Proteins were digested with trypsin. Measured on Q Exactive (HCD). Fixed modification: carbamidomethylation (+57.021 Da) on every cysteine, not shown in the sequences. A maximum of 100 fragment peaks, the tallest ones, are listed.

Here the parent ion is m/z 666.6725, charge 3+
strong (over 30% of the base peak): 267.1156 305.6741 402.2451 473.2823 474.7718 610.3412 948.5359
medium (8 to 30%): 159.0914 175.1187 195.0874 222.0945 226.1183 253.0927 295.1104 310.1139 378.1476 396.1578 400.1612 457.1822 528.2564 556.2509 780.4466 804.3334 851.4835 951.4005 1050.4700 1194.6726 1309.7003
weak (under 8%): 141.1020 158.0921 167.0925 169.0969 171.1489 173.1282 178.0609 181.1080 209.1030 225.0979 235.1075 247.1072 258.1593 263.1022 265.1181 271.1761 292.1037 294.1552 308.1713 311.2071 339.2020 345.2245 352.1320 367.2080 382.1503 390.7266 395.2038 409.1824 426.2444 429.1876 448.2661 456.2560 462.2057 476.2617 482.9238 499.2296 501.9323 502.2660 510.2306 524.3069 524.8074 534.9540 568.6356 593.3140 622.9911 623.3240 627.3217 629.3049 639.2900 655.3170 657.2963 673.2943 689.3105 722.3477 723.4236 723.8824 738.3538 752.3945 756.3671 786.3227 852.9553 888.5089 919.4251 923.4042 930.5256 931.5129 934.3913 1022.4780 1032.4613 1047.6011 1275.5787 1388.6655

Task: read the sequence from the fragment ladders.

Precursor: m/z 666.6725; charge: 3+; neutral mass: 1996.996 Da.

Here is the y series, read from the C-terminus and starting from water plus a proton (19.018):
y1 175.1187: +156.1009 = R
y3 345.2245: +170.1058 = a gap that could be A + V, or G + L/I
y4 402.2451: +57.0206 = G
y5 473.2823: +71.0372 = A
y6 610.3412: +137.0589 = H
y7 723.4236: +113.0824 = L/I
y8 780.4466: +57.0230 = G
y9 851.4835: +71.0369 = A
y10 948.5359: +97.0524 = P
y11 1047.6011: +99.0652 = V
y12 1194.6726: +147.0715 = F
y13 1309.7003: +115.0277 = D
Delta mass, final y ion to intact peptide (MH+): 688.30 = an unassigned stretch

b-ion ladder, read starting at the N-terminus, from a single proton (1.007):
b2 295.1104: +294.1031 = a gap that could be F + M(+15.99), or M + Y
b3 396.1578: +101.0474 = T
b(n) 689.3105: +293.1527 = a gap that could be H + R
b(n) 804.3334: +115.0229 = D
b(n) 951.4005: +147.0671 = F
b(n) 1050.4700: +99.0695 = V
b(n) 1275.5787: +225.1087 = a gap that could be P + Q
b(n) 1388.6655: +113.0868 = L/I

Sequence with mass gaps: [gap 294.1031]T[gap 293.1527]DFVPAGLHAG[gap 170.1058]R. I and L are not distinguished.

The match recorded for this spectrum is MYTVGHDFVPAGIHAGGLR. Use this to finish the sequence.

MY accounts for the 294.1031 gap (calc. 294.104).
VGH accounts for the 293.1527 gap (calc. 293.149).
GL accounts for the 170.1058 gap (calc. 170.106).
Its calculated mass is 1996.994 Da, and the precursor gives 1996.996.

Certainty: very high
Annotated peaks:
ion	m/z
y10	948.5359
y5	473.2823
y6	610.3412
a2	267.1156
y6^2+	305.6741
y10^2+	474.7718
y4	402.2451
b9	1050.4700
b2	295.1104
y8	780.4466
internal GHD	310.1139
b3-H2O	378.1476
b8	951.4005
b3	396.1578
internal GH	195.0874
internal GHDF	457.1822
y9	851.4835
internal PAG	226.1183
y1	175.1187
internal HD	253.0927
y12	1194.6726
b7	804.3334
internal HDF	400.1612
y13	1309.7003
b12	1275.5787
internal HA	209.1030
y11	1047.6011
internal HDFV	499.2296
internal PA	169.0969
internal DF	263.1022
internal HD-CO	225.0979
y8^2+	390.7266
y9^2+	426.2444
internal VGHD	409.1824
y10-NH3	931.5129
internal GH-CO	167.0925
b9-H2O	1032.4613
y15^2+	752.3945
internal DF-CO	235.1075
y16^3+	534.9540
a9	1022.4780
a8	923.4042
y7	723.4236
internal PAGI	339.2020
internal PA-CO	141.1020
b6	689.3105
y6-NH3	593.3140
y18^3+ iso1	623.3240
b13	1388.6655
y17^3+	568.6356
internal HA-CO	181.1080
internal TVGH	395.2038
y2-NH3	271.1761
y11^2+ iso1	524.8074
y14^2+	723.8824
internal PAGIH	476.2617
y11^2+	524.3069
internal YT	265.1181
y5-NH3	456.2560
y1-NH3	158.0921
y18^3+	622.9911
y3	345.2245
b7-H2O	786.3227
internal GIH	308.1713
internal VGH	294.1552
internal YT-H2O	247.1072